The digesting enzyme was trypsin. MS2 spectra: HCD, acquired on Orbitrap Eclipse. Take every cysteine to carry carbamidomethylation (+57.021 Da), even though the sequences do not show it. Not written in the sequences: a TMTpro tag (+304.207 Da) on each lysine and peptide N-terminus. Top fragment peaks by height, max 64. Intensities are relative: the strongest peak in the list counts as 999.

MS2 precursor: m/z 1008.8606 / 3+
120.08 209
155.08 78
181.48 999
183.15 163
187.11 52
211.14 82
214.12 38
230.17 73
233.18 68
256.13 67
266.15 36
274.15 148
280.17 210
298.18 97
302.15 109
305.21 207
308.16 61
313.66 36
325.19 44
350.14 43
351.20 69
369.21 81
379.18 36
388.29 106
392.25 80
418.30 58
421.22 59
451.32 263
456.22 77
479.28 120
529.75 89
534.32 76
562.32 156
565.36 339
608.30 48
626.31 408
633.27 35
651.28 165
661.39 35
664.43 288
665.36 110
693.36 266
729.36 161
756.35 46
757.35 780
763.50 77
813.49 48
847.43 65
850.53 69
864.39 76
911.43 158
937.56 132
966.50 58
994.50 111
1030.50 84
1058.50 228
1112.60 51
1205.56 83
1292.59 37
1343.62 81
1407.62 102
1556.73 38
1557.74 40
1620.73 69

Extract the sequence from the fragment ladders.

Charge 3+ and m/z 1008.8606 put the neutral mass of the precursor at 3023.560 Da.

Reading from the C-terminal end, the y series starts at water plus a proton (19.018):
y1 451.32: +432.30 = K(+304.21)
y2 565.36: +114.04 = N
y3 664.43: +99.07 = V
y4 763.50: +99.07 = V
y5 850.53: +87.03 = S
y6 937.56: +87.03 = S
Last y ion to whole peptide (MH+): 2087.01 = a gap, not read here

From a start of one proton (1.007), the b ions read from the N-terminal end:
b1 392.25: +391.24 = S with the terminal +304.21
b2 479.28: +87.03 = S
b3 626.31: +147.03 = M(+15.99)
b4 757.35: +131.04 = M
b6 911.43: +154.08 = perhaps G + P (order unknown)
b7 1058.50: +147.07 = F
b8 1205.56: +147.06 = F
b9 1292.59: +87.03 = S
b10 1407.62: +115.03 = D
b12 1620.73: +213.11 = perhaps G + R, or N + V (order unknown)

Between the cleavages of b 1620.73 and y 937.56, by the precursor mass: 467.28 = a gap, not read here

These singly charged ions give only part of the sequence: SSM(+15.99)M{154.08}FFSD{213.11}{467.28}SSVVNK.

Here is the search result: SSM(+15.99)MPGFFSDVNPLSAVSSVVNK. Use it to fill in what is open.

The gap of 154.08 is PG, calculated 154.074.
The gap of 213.11 is VN, calculated 213.111.
The gap of 467.28 is PLSAV, calculated 467.274.
Its calculated mass is 3023.559 Da, and the precursor gives 3023.560.

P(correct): 0.99
Fragment ions:
y(1)	451.32
y(2)	565.36
y(3)	664.43
y(4)	763.50
y(5)	850.53
y(6)	937.56
b(1)	392.25
b(2)	479.28
b(3)	626.31
b(4)	757.35
b(6)	911.43
b(7)	1058.50
b(8)	1205.56
b(9)	1292.59
b(10)	1407.62
b(12)	1620.73
b(3)-CH4SO	562.32
b(3)-H2O	608.30
b(4)-CH4SO	693.36
b(6)-CH4SO	847.43
b(7)-CH4SO	994.50
b(10)-CH4SO	1343.62
b(12)-CH4SO	1556.73
a(4)	729.36
a(7)	1030.50
int PG	155.08
int PL-CO	183.15
int VS	187.11
int PL	211.14
int VN	214.12
int PLS-H2O	280.17
int PLS	298.18
int PGF	302.15
int NPL	325.19
int FSD	350.14
int PLSA	369.21
int PGFFSD	651.28
imm(F)	120.08
cleaved tag	305.21
b(12)-CH4SO M+1	1557.74